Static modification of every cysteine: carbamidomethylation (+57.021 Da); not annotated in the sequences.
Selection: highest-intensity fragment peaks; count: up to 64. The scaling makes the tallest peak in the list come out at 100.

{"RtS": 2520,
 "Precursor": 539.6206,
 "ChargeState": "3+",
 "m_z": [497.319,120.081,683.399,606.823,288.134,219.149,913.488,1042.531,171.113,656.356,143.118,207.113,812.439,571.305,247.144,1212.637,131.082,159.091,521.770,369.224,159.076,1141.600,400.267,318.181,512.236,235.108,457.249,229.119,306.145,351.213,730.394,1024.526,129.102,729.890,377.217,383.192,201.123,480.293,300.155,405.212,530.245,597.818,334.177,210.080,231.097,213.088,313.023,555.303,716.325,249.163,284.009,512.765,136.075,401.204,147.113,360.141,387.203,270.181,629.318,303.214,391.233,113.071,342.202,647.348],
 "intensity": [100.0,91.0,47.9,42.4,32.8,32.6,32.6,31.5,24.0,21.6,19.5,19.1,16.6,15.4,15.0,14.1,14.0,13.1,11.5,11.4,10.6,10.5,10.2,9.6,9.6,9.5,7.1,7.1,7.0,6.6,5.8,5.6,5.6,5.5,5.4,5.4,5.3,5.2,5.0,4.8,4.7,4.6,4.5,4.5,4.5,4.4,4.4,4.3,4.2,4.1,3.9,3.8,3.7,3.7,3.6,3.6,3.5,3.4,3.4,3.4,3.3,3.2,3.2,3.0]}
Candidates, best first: {"ASFVAVETEWPPRK": "very high, 99%"}
Modifications: none
Formula: C75H113N19O21
Calculated mass: 1615.8358 Da
Precursor mass error: +2.6 ppm
Source protein: Desert hedgehog protein (DHH, O43323)
Position in protein: 251-264
Neutral mass: 1615.840 Da
Order not fixed by the main ion series: A1-S2
Assignments: y1 = 147.113, y2 = 303.214, y3 = 400.267, y4 = 497.319, y4++ = 249.163, y5 = 683.399, y5++ = 342.202, y6 = 812.439, y7 = 913.488, y7++ = 457.249, y8 = 1042.531, y8++ = 521.770, y9 = 1141.600, y9++ = 571.305, y10 = 1212.637, y10++ = 606.823, y11++ = 656.356, y12++ = 729.890, b2 = 159.076, b3 = 306.145, b4 = 405.212, y1-H2O = 129.102, y4-NH3 = 480.293, y8-H2O = 1024.526, y8-H2O++ = 512.765, y10-H2O++ = 597.818, y11-H2O++ = 647.348, b3-H2O = 288.134, b4-H2O = 387.203, a2 = 131.082, a4 = 377.217, internal VA-CO = 143.118, internal VA = 171.113, internal VE-CO = 201.123, internal SF-CO = 207.113, internal ET-H2O = 213.088, internal FV-CO = 219.149, internal VE = 229.119, internal ET = 231.097, internal SF = 235.108, internal FV = 247.144, internal VAV = 270.181, internal AVE = 300.155, internal FVA = 318.181, internal SFV = 334.177, internal PPR = 351.213, internal ETE = 360.141, internal AVET = 401.204, imm F = 120.081, imm W = 159.091, y12++ isotope = 730.394

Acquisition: Sample origin: Homo sapiens. The peptides come from proteins digested with trypsin. Fragmentation was done with HCD.